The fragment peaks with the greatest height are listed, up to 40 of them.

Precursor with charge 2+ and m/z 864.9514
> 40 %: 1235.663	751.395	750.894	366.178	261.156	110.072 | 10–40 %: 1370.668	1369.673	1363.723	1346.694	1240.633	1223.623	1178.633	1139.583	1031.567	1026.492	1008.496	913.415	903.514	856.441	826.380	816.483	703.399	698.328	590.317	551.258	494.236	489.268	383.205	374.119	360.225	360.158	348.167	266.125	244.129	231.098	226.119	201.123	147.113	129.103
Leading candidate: DIHQGFQSLLTEVNK
Match confidence: 99%
PTMs: none | Elemental formula: C76H121N21O25 | Cleavages seen: 13 of 14 | Protein: Serpin B6 (SERPINB6, P35237) | Taxon: Homo sapiens | Residues whose order the peaks leave open: D1-I2
Fragment matches:
110.072	immonium H
129.103	y1-H2O
147.113	y1
201.123	a2
231.098	internal TE
244.129	y2-NH3
261.156	y2
266.125	internal HQ
348.167	b3-H2O
360.225	y3
366.178	b3
489.268	y4
494.236	b4
551.258	b5
590.317	y5
698.328	b6
703.399	y6
750.894	y13^2+
751.395	y13^2+ iso1
816.483	y7
826.380	b7
856.441	prec-NH3^2+
903.514	y8
913.415	b8
1008.496	b9-H2O
1026.492	b9
1031.567	y9
1139.583	b10
1178.633	y10
1235.663	y11
1240.633	b11
1346.694	y12-NH3
1363.723	y12
1369.673	b12
1370.668	b12 iso1

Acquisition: Sample from Homo sapiens. How were the ions fragmented? By HCD.